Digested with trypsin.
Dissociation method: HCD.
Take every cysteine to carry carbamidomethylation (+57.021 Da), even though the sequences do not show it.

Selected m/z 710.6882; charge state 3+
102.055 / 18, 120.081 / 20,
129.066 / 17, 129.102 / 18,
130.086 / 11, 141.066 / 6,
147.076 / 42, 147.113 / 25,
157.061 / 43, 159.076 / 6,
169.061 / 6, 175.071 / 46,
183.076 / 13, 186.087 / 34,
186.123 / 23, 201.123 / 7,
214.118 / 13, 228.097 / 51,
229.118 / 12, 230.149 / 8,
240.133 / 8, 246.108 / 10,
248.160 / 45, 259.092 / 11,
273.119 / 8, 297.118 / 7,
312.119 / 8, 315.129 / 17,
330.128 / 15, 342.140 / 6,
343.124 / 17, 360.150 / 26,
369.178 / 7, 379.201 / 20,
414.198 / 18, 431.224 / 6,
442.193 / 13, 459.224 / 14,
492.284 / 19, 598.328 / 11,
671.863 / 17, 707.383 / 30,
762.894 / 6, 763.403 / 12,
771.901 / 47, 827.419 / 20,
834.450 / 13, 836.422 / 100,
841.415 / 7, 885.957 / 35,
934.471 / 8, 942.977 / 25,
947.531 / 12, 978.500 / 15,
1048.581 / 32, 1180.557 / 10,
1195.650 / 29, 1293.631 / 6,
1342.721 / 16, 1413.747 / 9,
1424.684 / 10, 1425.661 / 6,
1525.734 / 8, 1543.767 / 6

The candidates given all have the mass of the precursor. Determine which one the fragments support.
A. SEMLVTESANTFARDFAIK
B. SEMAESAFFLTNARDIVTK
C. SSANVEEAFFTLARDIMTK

Select C (SSANVEEAFFTLARDIMTK).

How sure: confident
Labelled peaks: imm. E 102.055 | imm. F 120.081 | y1-H2O 129.102 | y1-NH3 130.086 | internal SA-H2O 141.066 | a2 147.076 | y1 147.113 | b2-H2O 157.061 | internal SA 159.076 | b2 175.071 | internal AN 186.087 | internal NV-CO 186.123 | internal VE-CO 201.123 | internal NV 214.118 | b3-H2O 228.097 | internal VE 229.118 | y2-H2O 230.149 | b3 246.108 | y2 248.160 | internal EE 259.092 | internal SAN 273.119 | internal EEA-H2O 312.119 | internal EEA 330.128 | b4-H2O 342.140 | b4-NH3 343.124 | b4 360.150 | y3 379.201 | internal ANVE 414.198 | a5 431.224 | b5-NH3 442.193 | b5 459.224 | y4 492.284 | y10++ 598.328 | y11++ 671.863 | y12++ 707.383 | y13-H2O++ 762.894 | y13++ 771.901 | y14-H2O++ 827.419 | y7 834.450 | y14++ 836.422 | y15++ 885.957 | y16-NH3++ 934.471 | y16++ 942.977 | y8 947.531 | y17++ 978.500 | y9 1048.581 | y10 1195.650 | y11 1342.721 | y12 1413.747